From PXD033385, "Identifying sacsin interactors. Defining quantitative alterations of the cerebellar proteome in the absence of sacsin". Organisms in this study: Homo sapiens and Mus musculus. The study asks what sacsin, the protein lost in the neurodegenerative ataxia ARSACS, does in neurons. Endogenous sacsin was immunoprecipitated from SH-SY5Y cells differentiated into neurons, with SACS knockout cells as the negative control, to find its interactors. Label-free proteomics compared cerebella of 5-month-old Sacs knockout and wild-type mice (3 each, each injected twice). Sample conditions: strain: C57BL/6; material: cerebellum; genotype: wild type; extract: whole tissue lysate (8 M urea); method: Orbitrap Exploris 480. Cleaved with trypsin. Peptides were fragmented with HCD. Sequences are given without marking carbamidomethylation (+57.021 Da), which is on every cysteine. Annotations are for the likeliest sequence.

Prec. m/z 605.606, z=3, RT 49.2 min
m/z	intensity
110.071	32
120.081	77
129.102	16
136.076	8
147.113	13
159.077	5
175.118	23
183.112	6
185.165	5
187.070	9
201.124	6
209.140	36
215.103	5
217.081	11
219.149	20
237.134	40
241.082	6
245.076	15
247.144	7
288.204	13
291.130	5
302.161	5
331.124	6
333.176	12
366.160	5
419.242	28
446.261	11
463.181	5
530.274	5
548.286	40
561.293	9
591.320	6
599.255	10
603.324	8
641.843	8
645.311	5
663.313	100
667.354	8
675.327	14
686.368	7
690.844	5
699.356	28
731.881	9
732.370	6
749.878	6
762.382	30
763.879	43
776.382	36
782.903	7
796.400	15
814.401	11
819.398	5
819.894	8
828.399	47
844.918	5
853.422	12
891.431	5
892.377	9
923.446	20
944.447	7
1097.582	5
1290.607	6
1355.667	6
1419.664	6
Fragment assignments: {"y1 +K": 147.113, "y3 +GE": 333.176, "y4 +L": 446.261, "y5 +D": 561.293, "y6 +N": 675.327, "y7 +T": 776.382, "y8 +F": 923.446, "b2 +VF": 247.144, "b8": 892.377, "y1-H2O": 129.102, "a2": 219.149, "internal ESN": 331.124, "internal FGEE": 463.181, "immonium F": 120.081}
First choice: VFGEESNEFTNDLGEK
Probability: 0.99
Mods: none | Monoisotopic mass: 1813.8006 Da | Explained intensity: 26% | Cleavages seen: 8 of 15 | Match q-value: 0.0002 | Source protein: Inositol polyphosphate 1-phosphatase (Inpp1, P49442) | Residues: 76-91 | Protein's organism: Mus musculus | Observed mass: 1813.796 Da | Order not fixed by the main ion series: V1-F2, G3-E8, G14-E15